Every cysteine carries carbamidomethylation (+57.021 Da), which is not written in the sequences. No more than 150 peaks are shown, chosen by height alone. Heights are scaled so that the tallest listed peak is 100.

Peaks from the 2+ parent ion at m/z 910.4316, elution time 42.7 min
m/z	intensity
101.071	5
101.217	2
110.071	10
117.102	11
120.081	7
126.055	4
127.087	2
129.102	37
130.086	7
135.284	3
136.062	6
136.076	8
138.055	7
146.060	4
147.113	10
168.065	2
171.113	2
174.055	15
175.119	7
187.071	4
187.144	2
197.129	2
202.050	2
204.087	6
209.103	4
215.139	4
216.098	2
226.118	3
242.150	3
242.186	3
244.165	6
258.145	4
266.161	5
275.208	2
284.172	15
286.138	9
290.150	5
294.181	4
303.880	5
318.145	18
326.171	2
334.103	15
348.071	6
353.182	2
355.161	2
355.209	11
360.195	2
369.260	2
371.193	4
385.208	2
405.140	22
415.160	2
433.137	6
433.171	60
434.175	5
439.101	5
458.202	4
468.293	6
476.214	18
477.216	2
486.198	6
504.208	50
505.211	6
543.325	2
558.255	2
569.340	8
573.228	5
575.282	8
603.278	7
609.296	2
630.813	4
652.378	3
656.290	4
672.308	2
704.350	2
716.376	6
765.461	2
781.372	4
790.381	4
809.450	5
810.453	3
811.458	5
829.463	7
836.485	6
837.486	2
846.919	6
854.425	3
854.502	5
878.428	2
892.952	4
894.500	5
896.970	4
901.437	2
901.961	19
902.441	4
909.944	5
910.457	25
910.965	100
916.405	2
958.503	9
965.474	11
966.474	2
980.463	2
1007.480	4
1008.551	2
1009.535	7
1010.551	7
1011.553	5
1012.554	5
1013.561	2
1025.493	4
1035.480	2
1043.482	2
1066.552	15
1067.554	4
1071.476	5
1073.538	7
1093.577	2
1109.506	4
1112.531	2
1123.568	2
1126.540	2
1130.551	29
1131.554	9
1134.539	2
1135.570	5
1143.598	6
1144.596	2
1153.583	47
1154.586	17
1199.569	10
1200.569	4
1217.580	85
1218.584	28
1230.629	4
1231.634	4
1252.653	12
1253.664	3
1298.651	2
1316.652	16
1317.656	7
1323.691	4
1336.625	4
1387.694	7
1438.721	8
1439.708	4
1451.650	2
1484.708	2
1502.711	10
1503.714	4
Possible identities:
1) VW[+31.9898]DAVSGDELM[+15.9949]TLAHK (confidence 90%)
Precursor error: +1.6 ppm
Taxon: Homo sapiens
Precursor neutral mass: 1818.849 Da
Residues whose order the peaks leave open: V1-W2
Peak identities: 147.113 y1, 284.172 y2, 355.209 y3, 468.293 y4, 569.340 y5, 716.376 y6, 829.463 y7, 958.503 y8, 1073.538 y9, 1130.551 y10, 1217.580 y11, 609.296 y11++, 1316.652 y12, 1387.694 y13, 1502.711 y14, 318.145 b2, 433.171 b3, 504.208 b4, 603.278 b5, 129.102 y1-H2O, 130.086 y1-NH3, 266.161 y2-H2O, 652.378 y6-CH4SO, 765.461 y7-CH4SO, 894.500 y8-CH4SO, 1009.535 y9-CH4SO, 1066.552 y10-CH4SO, 1112.531 y10-H2O, 1153.583 y11-CH4SO, 1199.569 y11-H2O, 1252.653 y12-CH4SO, 1298.651 y12-H2O, 1323.691 y13-CH4SO, 1438.721 y14-CH4SO, 1484.708 y14-H2O, 415.160 b3-H2O, 486.198 b4-H2O, 290.150 a2, 476.214 a4, 575.282 a5, 878.428 prec-CH4SO++, 171.113 internal AV, 187.071 internal DA, 187.144 internal TL-CO, 197.129 internal TL-H2O, 209.103 internal AH, 215.139 internal TL, 258.145 internal AVS, 286.138 internal DAV, 334.103 internal W[+31.9898]D, 405.140 internal W[+31.9898]DA, 110.071 imm(H), 434.175 b3 isotope, 477.216 a4 isotope, 505.211 b4 isotope, 1067.554 y10-CH4SO isotope, 1131.554 y10 isotope, 1154.586 y11-CH4SO isotope, 1200.569 y11-H2O isotope, 1218.584 y11 isotope, 1253.664 y12-CH4SO isotope, 1317.656 y12 isotope, 1503.714 y14 isotope

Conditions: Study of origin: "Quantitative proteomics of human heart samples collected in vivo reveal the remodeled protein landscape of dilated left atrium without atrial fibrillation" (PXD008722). In terms of species, the sample is from Homo sapiens. Experimental condition: material: right atrium biopsy; clinical group: mitral valve regurgitation; fraction: 9. The proteins were cleaved with trypsin. For these measurements the instrument was Q Exactive and fragmentation was done by HCD.